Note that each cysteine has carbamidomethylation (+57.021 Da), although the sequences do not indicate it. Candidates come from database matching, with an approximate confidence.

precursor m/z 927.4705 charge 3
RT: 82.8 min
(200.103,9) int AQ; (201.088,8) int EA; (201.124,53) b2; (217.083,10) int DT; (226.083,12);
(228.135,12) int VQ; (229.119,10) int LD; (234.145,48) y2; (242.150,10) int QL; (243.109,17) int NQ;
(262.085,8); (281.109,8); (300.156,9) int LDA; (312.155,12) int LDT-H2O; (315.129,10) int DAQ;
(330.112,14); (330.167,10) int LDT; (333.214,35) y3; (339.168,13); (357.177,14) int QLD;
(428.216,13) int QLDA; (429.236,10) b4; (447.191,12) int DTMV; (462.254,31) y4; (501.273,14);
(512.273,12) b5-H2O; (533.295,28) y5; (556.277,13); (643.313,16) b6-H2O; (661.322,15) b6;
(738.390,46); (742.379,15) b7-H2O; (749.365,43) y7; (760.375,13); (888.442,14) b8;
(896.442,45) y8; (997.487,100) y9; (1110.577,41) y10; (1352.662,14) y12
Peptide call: SLLDTMVQLDAQINQLTFSEAEVSK (99%)
Mods: none
Chemical formula: C120H198N30O43S
Calculated mass: 2779.3950 Da
Mass error: -1.9 ppm
Explained intensity: 83%
Cleavages seen: 13 of 24
Observed mass: 2779.390 Da
Order not fixed by the main ion series: S1-L2, L3-D4, T5-M6, V7-Q8, L9-I13, N14-Q15, S19-E20, S24-K25

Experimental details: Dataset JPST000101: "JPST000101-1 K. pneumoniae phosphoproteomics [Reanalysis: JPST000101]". The sample was taken from Klebsiella pneumoniae. Experimental condition: extract: phosphopeptide enrichment. Proteins were subjected to digestion with trypsin. Mass spectrometer used: TripleTOF 5600.